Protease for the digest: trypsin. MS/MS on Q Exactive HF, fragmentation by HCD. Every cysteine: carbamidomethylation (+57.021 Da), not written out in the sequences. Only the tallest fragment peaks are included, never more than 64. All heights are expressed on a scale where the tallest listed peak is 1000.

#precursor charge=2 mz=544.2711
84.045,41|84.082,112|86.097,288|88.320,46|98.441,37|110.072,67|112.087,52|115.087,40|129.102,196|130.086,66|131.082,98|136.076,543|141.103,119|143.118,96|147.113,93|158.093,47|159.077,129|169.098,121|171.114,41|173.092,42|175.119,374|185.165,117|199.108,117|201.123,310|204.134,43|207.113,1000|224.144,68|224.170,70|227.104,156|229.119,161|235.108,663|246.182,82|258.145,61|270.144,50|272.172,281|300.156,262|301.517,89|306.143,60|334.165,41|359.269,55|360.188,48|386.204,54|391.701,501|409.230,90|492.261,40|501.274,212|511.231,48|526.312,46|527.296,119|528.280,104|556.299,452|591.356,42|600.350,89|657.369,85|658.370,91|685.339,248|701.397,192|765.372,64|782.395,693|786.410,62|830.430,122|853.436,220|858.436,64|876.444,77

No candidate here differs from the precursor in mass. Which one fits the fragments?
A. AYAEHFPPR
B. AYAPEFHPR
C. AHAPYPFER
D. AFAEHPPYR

Candidate B. Matches among the b and y ions: 7 for A, 10 for B, 1 for C and 1 for D.

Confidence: firm
Annotation: imm(E-H2O) 84.05; imm(H) 110.07; imm(R-NH3) 112.09; imm(Y) 136.08; internal AP-CO 141.10; y1-NH3 158.09; internal AP 169.10; y1 175.12; internal PE-CO 199.11; a2 207.11; internal PE 227.10; b2 235.11; y2 272.17; b3 306.14; y6++ 391.70; y3 409.23; internal PEFH 511.23; y4 556.30; y5 685.34; y6-NH3 765.37; y6 782.40; y7 853.44